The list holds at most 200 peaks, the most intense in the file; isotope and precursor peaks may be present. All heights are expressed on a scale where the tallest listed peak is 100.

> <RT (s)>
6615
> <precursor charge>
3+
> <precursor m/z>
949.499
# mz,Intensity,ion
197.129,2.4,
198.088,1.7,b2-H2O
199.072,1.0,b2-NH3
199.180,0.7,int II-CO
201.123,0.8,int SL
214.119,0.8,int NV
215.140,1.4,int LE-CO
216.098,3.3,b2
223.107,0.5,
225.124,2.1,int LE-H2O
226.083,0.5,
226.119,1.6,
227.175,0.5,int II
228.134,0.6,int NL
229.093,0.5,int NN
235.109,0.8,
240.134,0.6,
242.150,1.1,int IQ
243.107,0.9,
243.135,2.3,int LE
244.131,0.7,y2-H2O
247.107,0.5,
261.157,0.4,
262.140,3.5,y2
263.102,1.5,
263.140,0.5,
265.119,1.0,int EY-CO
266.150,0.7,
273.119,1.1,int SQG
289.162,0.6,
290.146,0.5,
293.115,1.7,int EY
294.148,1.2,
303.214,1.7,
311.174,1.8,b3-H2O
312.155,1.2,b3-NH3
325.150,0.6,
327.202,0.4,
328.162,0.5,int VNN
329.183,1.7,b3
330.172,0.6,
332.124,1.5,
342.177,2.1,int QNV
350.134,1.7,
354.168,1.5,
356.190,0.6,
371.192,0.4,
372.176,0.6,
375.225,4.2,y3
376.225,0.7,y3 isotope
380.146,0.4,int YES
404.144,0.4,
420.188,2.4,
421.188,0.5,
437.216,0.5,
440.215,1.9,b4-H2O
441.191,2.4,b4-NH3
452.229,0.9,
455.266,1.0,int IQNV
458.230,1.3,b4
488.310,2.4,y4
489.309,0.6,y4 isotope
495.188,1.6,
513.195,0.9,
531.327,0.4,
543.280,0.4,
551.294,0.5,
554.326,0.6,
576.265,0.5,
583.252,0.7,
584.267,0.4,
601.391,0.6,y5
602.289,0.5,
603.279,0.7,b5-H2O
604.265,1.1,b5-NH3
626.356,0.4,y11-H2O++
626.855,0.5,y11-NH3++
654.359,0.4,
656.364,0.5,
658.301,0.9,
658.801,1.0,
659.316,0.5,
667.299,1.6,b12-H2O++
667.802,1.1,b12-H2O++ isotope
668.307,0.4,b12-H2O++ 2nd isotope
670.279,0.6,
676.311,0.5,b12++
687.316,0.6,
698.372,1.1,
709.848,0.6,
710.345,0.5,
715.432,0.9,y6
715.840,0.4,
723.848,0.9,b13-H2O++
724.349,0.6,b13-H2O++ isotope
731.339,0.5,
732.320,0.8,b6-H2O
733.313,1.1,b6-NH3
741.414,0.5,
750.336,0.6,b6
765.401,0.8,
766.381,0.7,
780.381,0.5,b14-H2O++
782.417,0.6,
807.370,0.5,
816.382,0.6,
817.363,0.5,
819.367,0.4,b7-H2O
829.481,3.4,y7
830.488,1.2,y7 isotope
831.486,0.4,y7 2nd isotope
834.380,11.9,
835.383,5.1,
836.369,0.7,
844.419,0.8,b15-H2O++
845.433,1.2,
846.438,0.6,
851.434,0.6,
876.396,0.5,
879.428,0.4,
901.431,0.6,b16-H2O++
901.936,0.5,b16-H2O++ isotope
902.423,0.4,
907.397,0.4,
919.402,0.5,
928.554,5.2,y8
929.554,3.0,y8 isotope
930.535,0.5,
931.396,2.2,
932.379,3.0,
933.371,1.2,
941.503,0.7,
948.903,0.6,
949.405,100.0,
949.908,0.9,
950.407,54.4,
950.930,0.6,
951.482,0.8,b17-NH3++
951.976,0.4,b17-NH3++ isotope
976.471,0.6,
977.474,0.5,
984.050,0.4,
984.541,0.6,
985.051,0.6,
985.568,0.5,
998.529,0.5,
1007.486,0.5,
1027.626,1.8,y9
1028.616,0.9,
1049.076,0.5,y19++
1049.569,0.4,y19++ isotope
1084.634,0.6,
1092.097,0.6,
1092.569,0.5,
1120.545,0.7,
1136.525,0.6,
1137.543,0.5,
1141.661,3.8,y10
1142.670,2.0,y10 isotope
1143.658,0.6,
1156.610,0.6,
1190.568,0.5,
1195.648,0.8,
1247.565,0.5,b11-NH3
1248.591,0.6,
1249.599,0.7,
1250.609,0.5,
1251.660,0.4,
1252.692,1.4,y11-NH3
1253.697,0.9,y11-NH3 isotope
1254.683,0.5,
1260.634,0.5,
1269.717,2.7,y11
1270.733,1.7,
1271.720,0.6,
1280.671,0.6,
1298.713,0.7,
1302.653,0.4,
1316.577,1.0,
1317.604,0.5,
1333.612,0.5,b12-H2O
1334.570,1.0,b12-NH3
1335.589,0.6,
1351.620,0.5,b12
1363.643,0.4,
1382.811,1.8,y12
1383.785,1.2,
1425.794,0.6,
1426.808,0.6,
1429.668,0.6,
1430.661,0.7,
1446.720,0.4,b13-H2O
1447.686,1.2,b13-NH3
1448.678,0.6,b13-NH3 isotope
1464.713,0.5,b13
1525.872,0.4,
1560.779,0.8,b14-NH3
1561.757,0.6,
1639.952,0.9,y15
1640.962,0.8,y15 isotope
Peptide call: QSLEYESQGK(cam)GSIIQNVVNNLIIDK (likely, 70%)

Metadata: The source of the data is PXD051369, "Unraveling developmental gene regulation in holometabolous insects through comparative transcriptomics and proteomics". Sample source (organism): Bombyx mori. Recorded for this sample: material: whole animal; time: egg, freshly laid (white); stage: egg. Proteolysis: trypsin. Instrument: Orbitrap Exploris 480, HCD.